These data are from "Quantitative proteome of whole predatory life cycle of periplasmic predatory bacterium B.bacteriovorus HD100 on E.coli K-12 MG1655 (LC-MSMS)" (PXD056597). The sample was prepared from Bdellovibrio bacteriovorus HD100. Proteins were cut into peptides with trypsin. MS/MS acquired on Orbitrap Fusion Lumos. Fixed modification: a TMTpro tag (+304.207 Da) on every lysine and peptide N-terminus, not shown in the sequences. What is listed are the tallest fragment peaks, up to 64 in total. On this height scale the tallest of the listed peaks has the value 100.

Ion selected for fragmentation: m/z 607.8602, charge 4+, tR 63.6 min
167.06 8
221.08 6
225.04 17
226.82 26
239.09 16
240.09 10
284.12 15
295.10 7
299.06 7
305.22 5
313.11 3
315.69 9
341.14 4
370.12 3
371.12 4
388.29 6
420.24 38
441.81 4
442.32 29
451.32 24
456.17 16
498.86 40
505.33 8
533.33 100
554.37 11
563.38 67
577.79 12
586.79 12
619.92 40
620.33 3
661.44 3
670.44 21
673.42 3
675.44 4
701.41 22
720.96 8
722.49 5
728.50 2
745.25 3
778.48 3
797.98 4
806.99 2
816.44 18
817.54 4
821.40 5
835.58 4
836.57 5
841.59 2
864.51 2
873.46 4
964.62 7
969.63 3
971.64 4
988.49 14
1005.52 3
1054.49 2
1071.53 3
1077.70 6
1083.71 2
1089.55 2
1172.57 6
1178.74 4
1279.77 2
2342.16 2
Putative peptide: DIPADGDTTIEIKK (99%)
Intensity explained: 70%
Cleavages seen: 12 of 13
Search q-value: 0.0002
Protein: Uncharacterized protein (Bd3730, Q6MH33)
Position in protein: 46-59
Species: Bdellovibrio bacteriovorus
Measured neutral mass: 2427.412 Da
Fragment assignments:
* 533.33 = b2
* 563.38 = y4(2+)
* 498.86 = y3(2+)
* 619.92 = y5(2+)
* 420.24 = b1
* 442.32 = y2(2+)
* 451.32 = y1
* 701.41 = b4
* 670.44 = y6(2+)
* 816.44 = b5
* 456.17 = int PADGD
* 284.12 = int PAD
* 988.49 = b7
* 554.37 = y4-H2O(2+)
* 720.96 = y7(2+)
* 505.33 = a2
* 1172.57 = b9-H2O
* 305.22 = tag ion
* 873.46 = b6
* 675.44 = int EIK
* 341.14 = int PADG
* 797.98 = y9-H2O(2+)
* 673.42 = a4
* 778.48 = y8(2+)
* 661.44 = y6-H2O(2+)
* 1071.53 = b8-H2O
* 864.51 = y10(2+)
* 806.99 = y9(2+)
* 1089.55 = b8